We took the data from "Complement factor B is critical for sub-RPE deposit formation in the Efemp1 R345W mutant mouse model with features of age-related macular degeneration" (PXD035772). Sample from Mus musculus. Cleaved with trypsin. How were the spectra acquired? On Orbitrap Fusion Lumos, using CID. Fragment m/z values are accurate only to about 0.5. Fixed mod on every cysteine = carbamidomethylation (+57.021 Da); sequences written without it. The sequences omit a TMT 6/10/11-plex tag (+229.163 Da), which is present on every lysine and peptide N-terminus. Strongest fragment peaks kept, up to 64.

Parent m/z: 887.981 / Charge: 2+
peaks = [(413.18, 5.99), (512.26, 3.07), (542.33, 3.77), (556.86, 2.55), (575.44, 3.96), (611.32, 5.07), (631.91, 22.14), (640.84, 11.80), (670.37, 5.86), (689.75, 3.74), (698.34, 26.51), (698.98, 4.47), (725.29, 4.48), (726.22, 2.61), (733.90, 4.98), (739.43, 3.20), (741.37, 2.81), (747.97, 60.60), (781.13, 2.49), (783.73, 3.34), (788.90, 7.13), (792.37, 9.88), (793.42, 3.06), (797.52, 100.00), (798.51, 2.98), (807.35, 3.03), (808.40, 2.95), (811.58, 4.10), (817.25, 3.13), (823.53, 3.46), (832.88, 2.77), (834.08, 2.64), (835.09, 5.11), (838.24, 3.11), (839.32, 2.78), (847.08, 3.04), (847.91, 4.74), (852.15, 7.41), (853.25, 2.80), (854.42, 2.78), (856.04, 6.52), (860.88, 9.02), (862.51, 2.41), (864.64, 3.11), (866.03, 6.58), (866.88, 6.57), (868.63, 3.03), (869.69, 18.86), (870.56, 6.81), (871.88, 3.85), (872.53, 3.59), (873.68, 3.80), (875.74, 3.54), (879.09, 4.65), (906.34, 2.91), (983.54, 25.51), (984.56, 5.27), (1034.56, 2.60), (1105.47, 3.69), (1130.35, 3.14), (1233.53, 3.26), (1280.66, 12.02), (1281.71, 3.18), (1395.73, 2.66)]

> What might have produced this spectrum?
AQIQAQNPSIDVVY
Probability correct: 99%

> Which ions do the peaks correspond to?
792.37,y7
906.34,y8
1034.56,y9
1105.47,y10
1233.53,y11
542.33,b3
670.37,b4
741.37,b5
983.54,b7
1280.66,b10
1395.73,b11
793.42,y7 isotope
984.56,b7 isotope
1281.71,b10 isotope

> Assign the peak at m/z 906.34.
m/z: 906.34 | Ion: y8 | Description: the last 8 residues (NPSIDVVY), charge 1+

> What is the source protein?
Sideroflexin-3 (Sfxn3, Q91V61), residues 303 to 316.

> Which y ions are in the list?
y7, y8, y9, y10 and y11.